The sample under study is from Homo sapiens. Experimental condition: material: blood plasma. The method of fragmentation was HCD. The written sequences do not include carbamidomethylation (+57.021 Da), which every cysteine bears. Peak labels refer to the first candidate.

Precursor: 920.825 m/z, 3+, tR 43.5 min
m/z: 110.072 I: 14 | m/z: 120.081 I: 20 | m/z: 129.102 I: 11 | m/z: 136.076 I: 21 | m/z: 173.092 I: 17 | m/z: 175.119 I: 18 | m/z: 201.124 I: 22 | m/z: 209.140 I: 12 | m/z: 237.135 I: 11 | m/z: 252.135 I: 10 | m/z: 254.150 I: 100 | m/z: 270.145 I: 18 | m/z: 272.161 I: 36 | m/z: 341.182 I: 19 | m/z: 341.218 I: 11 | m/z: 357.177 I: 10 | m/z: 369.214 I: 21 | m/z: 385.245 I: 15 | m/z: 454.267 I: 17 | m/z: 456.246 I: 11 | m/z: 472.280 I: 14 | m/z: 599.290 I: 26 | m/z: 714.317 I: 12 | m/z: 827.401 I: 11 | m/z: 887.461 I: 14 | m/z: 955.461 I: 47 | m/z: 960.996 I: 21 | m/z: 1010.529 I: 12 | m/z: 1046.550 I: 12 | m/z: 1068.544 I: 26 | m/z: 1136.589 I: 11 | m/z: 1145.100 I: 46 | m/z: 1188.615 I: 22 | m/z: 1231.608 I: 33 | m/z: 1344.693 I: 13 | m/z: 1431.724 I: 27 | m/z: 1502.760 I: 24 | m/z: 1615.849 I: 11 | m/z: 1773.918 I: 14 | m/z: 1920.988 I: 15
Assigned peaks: 110.072 [immonium H]; 120.081 [immonium F]; 136.076 [immonium Y]; 173.092 [b_2+]; 175.119 [y_1+]; 201.124 [int TV]; 252.135 [int PTA-H2O]; 254.150 [b_3-H2O+]; 270.145 [int PTA]; 272.161 [b_3+]; 357.177 [int SPTA]; 369.214 [int PTAV]; 385.245 [b_4+]; 454.267 [b_5-H2O+]; 472.280 [b_5+]; 599.290 [y_5+]; 714.317 [y_6+]; 827.401 [y_7+]; 887.461 [y_17++]; 955.461 [y_9+]; 960.996 [y_18++]; 1010.529 [y_19++]; 1068.544 [y_10+]; 1136.589 [y_22-NH3++]; 1145.100 [y_22++]; 1188.615 [y_23++]; 1231.608 [y_11+]; 1344.693 [y_12+]; 1431.724 [y_13+]; 1502.760 [y_14+]; 1615.849 [y_15+]; 1773.918 [y_17+]; 1920.988 [y_18+]
Proposed peptide: ATVLSPTAVFGTLASLYLGALDHTADR
Reliability: 0.99
Molecular formula: C124H198N32O39; Matched intensity: 90%; Bond coverage: 18 of 26; Species: Homo sapiens